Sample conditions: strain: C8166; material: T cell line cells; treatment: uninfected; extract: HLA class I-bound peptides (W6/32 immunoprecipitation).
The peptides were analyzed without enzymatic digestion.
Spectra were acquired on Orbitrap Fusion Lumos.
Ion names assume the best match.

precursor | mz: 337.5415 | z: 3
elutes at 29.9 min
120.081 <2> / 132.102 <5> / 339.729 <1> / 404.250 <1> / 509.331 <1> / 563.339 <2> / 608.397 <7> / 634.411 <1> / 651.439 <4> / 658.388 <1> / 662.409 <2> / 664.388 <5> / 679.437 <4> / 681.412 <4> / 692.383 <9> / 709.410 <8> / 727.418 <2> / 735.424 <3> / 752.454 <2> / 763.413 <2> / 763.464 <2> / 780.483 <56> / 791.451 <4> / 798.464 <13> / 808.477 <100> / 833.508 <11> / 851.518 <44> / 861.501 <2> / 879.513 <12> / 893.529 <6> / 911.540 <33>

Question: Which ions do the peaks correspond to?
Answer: 132.102: y1 | 658.388: y6 | 911.540: y8 | 608.397: b5 | 679.437: b6 | 808.477: b7 | 879.513: b8 | 893.529: y8-H2O | 662.409: b6-NH3 | 791.451: b7-NH3 | 861.501: b8-H2O | 651.439: a6 | 780.483: a7 | 851.518: a8 | 509.331: PRVR internal | 709.410: PRVRAE internal

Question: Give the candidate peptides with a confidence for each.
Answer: {"VPRVRAEAL": "99%"}

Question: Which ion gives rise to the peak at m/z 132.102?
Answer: Identity of m/z 132.102: y1 - the last residue (L), charge 1+.

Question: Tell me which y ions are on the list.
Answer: y1, y6 and y8.